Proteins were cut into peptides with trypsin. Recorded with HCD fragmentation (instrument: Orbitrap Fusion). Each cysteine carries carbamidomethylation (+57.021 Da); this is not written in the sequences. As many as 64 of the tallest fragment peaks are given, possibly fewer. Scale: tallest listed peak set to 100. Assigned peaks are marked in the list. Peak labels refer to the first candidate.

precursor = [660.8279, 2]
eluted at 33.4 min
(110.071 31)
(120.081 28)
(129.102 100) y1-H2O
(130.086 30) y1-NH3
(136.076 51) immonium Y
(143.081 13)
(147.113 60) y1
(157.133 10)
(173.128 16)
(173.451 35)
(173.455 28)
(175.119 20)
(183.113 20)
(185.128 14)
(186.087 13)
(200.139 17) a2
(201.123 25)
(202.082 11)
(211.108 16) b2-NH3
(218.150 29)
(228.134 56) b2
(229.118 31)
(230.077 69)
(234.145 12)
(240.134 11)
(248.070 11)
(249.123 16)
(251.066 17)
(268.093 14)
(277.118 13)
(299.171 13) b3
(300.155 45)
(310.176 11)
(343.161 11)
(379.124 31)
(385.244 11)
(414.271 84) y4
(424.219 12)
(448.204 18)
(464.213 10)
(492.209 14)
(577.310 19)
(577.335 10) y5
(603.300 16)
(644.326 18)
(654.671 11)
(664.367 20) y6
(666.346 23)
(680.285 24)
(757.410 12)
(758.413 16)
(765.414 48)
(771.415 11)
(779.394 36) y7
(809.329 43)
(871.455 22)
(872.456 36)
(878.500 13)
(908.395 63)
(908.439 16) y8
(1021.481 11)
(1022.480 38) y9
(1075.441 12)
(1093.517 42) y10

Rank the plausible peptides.
LNANEN(deam)SYPGIK (99%)